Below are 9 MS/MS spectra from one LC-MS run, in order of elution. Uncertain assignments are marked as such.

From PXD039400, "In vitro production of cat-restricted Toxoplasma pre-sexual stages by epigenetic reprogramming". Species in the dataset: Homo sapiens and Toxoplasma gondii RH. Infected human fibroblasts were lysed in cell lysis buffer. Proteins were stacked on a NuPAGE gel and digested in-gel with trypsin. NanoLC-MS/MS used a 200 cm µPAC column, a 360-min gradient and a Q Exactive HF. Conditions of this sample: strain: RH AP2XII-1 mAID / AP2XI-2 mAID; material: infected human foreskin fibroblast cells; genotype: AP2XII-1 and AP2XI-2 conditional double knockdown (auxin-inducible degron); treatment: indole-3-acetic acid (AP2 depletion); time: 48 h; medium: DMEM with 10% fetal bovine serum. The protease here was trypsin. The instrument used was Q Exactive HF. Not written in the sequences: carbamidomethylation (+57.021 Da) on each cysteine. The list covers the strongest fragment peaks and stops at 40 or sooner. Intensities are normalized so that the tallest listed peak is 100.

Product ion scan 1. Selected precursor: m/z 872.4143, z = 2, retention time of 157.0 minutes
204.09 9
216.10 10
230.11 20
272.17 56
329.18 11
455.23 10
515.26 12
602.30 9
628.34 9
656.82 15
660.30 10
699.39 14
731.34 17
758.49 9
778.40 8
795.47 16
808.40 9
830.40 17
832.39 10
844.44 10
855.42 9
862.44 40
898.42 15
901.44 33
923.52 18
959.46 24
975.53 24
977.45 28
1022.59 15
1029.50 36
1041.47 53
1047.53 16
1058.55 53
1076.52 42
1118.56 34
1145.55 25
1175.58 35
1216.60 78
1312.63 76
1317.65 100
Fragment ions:
272.17: y2
515.26: y5
602.30: y6
731.34: y7
830.40: y8
901.44: y9
1029.50: y10
1312.63: y12
656.82: y12^2+
216.10: int(SGA)
Interpretation: GFPEPWQAVESGADPR via the M+1 peak
How sure: almost certain
Modified residues: none; Protein's organism: Toxoplasma gondii

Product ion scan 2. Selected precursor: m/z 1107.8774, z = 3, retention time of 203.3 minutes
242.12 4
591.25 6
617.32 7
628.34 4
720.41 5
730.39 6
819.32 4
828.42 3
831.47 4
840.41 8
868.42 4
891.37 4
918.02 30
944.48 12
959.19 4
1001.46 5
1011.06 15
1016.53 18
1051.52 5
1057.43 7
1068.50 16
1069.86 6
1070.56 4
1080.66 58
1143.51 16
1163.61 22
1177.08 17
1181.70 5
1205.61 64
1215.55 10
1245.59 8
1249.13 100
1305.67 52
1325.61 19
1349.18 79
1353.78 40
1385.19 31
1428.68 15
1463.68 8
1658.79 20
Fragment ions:
1080.66: y10
1181.70: y11
1353.78: y13
918.02: y17^2+
1011.06: y19^2+
1177.08: y22^2+
1205.61: y23^2+
1249.13: y24^2+
1305.67: y25^2+
1349.18: y26^2+
831.47: y16-17^2+
Interpretation: GFSGDSASLSGGCDADRPLDTATPGILVQNALR via the M+3 peak
How sure: highly likely
Modified residues: only the fixed ones; Protein's organism: Toxoplasma gondii

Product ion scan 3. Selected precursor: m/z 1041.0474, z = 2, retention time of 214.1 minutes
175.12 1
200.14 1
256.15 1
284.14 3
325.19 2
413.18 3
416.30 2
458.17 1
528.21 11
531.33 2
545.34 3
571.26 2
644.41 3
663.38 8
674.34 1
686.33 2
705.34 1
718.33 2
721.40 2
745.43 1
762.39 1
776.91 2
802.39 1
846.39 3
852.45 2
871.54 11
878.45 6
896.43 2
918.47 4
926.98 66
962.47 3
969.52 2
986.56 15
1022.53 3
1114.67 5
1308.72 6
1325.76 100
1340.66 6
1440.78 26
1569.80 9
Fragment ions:
175.12: y1
545.34: y5
644.41: y6
871.54: y8
986.56: y9
1114.67: y10
1325.76: y12
663.38: y12^2+
1440.78: y13
1569.80: y14
878.45: y15^2+
926.98: y16^2+
325.19: b3
1308.72: y12-17
776.91: y14-17^2+
918.47: y16-17^2+
200.14: a2
256.15: int(PW-28)
284.14: int(PW)
413.18: int(PWE)
528.21: int(PWED)
Interpretation: NLPWEDPNKDNLVALVSR via the M+1 peak
How sure: almost certain
Modified residues: none; Protein's organism: Toxoplasma gondii

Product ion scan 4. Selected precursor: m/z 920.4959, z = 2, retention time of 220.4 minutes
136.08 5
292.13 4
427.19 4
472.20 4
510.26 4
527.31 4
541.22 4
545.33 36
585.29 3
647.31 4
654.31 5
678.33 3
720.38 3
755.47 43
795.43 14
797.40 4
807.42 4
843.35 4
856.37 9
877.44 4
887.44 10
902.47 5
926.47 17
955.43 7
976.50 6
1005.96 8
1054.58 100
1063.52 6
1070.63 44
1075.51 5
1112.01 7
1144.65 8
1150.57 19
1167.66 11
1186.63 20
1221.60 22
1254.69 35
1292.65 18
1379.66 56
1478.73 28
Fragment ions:
545.33: y5
755.47: y7
1054.58: y10
1167.66: y11
1254.69: y12
472.20: b5
585.29: b6
527.31: y5-18
654.31: b7-18
510.26: int(PSDPL)
Interpretation: GEGDLLSLPSDPLPLSTK via the M+1 peak
How sure: highly likely
Modified residues: none; Protein's organism: Toxoplasma gondii

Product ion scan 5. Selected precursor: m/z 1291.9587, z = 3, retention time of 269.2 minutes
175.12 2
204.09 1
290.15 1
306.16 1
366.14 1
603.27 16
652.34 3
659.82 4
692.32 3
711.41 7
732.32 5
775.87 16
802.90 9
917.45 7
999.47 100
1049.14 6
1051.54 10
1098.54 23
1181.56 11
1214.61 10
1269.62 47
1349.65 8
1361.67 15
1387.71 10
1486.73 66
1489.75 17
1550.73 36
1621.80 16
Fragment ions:
175.12: y1
290.15: y2
603.27: y5
732.32: y6
999.47: y9
1098.54: y10
1550.73: y14
775.87: y14^2+
1621.80: y15
711.41: b6
1051.54: b9
1214.61: b10
1361.67: b11
1489.75: b12
802.90: b13^2+
1486.73: y14-64
1269.62: prec-64^3+
306.16: int(PAH)
Interpretation: LVLDRNPENYFQDVEQAAFAPAHM(+15.99)VPGIEPSEDR via the M+3 peak
How sure: highly likely
Modified residues: oxidation on M24; Protein's organism: Toxoplasma gondii

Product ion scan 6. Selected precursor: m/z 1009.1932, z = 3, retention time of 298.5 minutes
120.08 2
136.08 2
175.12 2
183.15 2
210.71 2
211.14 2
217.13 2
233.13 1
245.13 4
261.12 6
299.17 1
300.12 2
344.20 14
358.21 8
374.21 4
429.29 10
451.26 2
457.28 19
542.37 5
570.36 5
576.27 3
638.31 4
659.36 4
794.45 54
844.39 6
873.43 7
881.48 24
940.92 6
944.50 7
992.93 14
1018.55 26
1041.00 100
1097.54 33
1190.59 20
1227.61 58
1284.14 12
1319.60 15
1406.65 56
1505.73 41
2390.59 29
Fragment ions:
175.12: y1
794.45: y8
881.48: y9
1018.55: y10
1190.59: y12
1406.65: y14
1505.73: y15
1041.00: y20^2+
1097.54: y21^2+
1227.61: y23^2+
1284.14: y24^2+
211.14: b2
358.21: b3
457.28: b4
570.36: b5
183.15: a2
429.29: a4
542.37: a5
217.13: int(PF-28)
233.13: int(PY-28)
245.13: int(PF)
261.12: int(PY)
300.12: int(PSD)
344.20: int(PFV)
374.21: int(LPY)
576.27: int(PSDYL)
120.08: immonium F
136.08: immonium Y
Interpretation: LPFVLPYLPSDYLVSEGDHSPPSPVAAR via the M+2 peak
How sure: highly likely
Modified residues: none; Protein's organism: Toxoplasma gondii

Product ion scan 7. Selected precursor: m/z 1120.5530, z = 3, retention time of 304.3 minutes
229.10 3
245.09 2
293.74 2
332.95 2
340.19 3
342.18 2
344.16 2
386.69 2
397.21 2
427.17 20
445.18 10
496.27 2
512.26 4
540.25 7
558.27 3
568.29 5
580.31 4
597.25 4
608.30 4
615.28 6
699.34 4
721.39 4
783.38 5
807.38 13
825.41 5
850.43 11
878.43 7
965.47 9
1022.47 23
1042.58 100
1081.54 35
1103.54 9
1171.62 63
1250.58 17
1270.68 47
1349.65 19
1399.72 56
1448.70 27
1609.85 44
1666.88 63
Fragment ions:
597.25: y4
807.38: y6
608.30: b5
721.39: b6
850.43: b7
965.47: b8
1022.47: b9
1250.58: b11
1349.65: b12
1448.70: b13
1103.54: b10-18
580.31: a5
342.18: int(VNQ)
699.34: int(PM(+15.99)VNQI)
Interpretation: HLEDLLEDGVEVVPM(+15.99)VNQIEFQPLCFDR via the M+2 peak
How sure: highly likely
Modified residues: oxidation on M15; Protein's organism: Toxoplasma gondii

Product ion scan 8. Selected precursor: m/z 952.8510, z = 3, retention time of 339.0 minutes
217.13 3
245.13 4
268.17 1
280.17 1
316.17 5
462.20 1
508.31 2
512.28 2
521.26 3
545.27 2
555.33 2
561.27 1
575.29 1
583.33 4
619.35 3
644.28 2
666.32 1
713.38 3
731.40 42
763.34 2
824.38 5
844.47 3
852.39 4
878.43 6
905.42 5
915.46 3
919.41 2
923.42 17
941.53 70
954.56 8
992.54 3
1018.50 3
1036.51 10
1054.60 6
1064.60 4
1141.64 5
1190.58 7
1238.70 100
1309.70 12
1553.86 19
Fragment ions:
521.26: y5
731.40: y7
844.47: y8
941.53: y9
1054.60: y10
1141.64: y11
1238.70: y12
1553.86: y15
852.39: b7
923.42: b8
1036.51: b9
1190.58: b11
713.38: y7-18
245.13: b2-18
545.27: b5-18
763.34: b6-18
905.42: b8-18
1018.50: b9-18
268.17: int(LPG)
316.17: int(PFA)
462.20: int(ATW(+31.99)A)
508.31: int(PSLPL)
512.28: int(PGLPF)
583.33: int(PGLPFA)
Interpretation: VYQATW(+31.99)AALPGLPFAPSLPLPLSETGK
How sure: about even

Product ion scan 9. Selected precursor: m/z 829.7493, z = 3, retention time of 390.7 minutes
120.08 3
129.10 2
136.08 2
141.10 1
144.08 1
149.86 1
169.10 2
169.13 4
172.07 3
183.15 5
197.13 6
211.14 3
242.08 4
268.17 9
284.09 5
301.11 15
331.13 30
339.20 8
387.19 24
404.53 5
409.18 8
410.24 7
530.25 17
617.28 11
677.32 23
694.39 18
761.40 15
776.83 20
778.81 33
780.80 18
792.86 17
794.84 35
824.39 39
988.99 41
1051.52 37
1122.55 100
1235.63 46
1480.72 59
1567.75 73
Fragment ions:
530.25: y3
677.32: y4
824.39: y5
1051.52: y7
1122.55: y8
1235.63: y9
1480.72: y11
1567.75: y12
988.99: y17^2+
172.07: b2
301.11: b3
284.09: b3-17
144.08: a2
169.13: int(PV-28)
183.15: int(PI-28)
197.13: int(PV)
211.14: int(PI)
268.17: int(PVA)
339.20: int(PVAA)
120.08: immonium F
Interpretation: NGEPIPVAAASNMLANIFFHW(+31.99)R
How sure: highly likely
Modified residues: dioxidation on W21; Protein's organism: Toxoplasma gondii